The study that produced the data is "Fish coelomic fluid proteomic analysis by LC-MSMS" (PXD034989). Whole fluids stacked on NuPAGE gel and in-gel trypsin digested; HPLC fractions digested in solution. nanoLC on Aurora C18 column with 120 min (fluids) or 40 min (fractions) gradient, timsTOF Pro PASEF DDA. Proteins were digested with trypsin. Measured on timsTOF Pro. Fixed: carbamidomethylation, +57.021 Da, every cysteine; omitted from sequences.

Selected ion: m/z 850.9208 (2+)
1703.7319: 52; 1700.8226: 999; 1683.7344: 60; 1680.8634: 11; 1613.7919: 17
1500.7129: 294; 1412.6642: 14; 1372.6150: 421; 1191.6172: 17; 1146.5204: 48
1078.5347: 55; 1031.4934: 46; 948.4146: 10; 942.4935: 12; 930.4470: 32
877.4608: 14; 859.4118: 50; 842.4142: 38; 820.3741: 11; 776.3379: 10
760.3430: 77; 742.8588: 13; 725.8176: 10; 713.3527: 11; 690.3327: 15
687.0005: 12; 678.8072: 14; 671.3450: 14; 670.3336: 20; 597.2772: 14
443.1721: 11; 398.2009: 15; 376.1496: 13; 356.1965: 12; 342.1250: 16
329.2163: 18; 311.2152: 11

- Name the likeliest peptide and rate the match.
  SLKPEDTAVYYCVR (prob. 99%)

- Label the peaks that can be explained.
  329.2163 [b3], 443.1721 [internal PEDT], 597.2772 [y4], 670.3336 [b6], 760.3430 [y5], 842.4142 [b8], 859.4118 [y6], 930.4470 [y7], 1031.4934 [y8], 1146.5204 [y9], 1372.6150 [y11], 1500.7129 [y12], 1613.7919 [y13], 1700.8226 [parent]

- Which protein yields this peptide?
  Ig-like domain-containing protein (A0A8C2PW55, Cyprinus carpio), residues 84 to 97.

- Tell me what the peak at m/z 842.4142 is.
  m/z 842.4142 is assigned as b8, that is, the first 8 residues (SLKPEDTA), charge 1+.